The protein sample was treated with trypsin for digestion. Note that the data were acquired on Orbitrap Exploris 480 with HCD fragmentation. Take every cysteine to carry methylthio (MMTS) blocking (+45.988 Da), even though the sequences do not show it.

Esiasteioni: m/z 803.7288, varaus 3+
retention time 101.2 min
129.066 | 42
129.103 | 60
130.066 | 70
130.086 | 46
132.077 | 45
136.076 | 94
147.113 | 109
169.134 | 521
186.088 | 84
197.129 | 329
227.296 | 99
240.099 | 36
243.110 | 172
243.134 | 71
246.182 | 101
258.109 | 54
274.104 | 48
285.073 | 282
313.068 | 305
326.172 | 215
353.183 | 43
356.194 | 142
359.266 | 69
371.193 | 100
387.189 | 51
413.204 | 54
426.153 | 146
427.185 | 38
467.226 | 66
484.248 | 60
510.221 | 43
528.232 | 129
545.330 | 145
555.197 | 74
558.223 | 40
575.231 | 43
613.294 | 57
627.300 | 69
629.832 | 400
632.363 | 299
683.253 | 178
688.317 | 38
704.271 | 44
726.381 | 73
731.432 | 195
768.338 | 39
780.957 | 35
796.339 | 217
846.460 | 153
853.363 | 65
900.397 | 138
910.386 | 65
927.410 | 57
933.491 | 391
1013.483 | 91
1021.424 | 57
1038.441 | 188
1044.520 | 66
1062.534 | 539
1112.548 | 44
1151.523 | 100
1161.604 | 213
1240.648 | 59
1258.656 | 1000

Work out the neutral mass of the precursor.
It comes to 2408.165 Da, via (m/z − 1.00728) × 3.

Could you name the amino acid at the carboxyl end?
Lysine, written K.

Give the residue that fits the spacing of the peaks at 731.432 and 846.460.
The interval measures 115.028 and matches aspartate (D), residue mass 115.027.

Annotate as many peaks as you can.
147.113: y1; 246.182: y2; 359.266: y3; 545.330: y5; 632.363: y6; 731.432: y7; 846.460: y8; 933.491: y9; 1062.534: y10; 1161.604: y11; 1258.656: y12; 629.832: y12++; 313.068: b2; 426.153: b3; 555.197: b4; 683.253: b5; 796.339: b6; 853.363: b7; 910.386: b8; 1038.441: b9; 1151.523: b10; 129.103: y1-H2O; 130.086: y1-NH3; 1044.520: y10-H2O; 1240.648: y12-H2O; 1021.424: b9-NH3; 285.073: a2; 169.134: int PV-CO; 186.088: int GQ; 197.129: int PV; 240.099: int EQ-H2O; 243.110: int GGQ; 243.134: int IE; 258.109: int EQ; 274.104: int SGE; 326.172: int PVE; 353.183: int IEQ-H2O; 356.194: int QLGG; 371.193: int IEQ; 387.189: int SGEI; 413.204: int PVES; 528.232: int PVESD; 627.300: int PVESDV; 136.076: immonium Y

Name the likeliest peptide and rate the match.
- CYIEQLGGQIPVESDVSGEIVK (0.99)

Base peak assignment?
For m/z 1258.656, the assignment is y12: the last 12 residues (PVESDVSGEIVK), charge 1+.